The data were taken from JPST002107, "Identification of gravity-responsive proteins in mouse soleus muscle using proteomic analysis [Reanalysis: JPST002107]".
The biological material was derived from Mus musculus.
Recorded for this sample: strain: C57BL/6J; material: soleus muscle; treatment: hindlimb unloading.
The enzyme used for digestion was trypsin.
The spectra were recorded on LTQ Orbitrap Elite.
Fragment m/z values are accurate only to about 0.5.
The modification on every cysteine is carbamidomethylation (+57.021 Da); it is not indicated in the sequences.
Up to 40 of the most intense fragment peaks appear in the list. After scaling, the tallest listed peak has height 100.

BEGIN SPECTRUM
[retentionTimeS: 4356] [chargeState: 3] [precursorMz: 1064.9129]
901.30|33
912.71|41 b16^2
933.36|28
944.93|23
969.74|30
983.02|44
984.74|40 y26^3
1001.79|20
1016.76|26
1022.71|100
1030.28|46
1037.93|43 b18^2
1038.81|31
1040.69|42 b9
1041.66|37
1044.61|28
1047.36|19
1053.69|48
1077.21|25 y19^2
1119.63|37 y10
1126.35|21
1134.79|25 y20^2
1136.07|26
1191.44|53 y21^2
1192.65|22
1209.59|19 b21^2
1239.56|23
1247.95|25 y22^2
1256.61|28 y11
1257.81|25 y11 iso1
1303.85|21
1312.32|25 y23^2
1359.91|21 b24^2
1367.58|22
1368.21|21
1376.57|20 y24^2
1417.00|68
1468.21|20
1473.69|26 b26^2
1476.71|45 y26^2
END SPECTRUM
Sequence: KIAEQELLDASERVQLLHTQNTSLINTK - near certain
Elemental formula: C137H234N40O47 | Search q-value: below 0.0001 | Observed mass: 3191.717 Da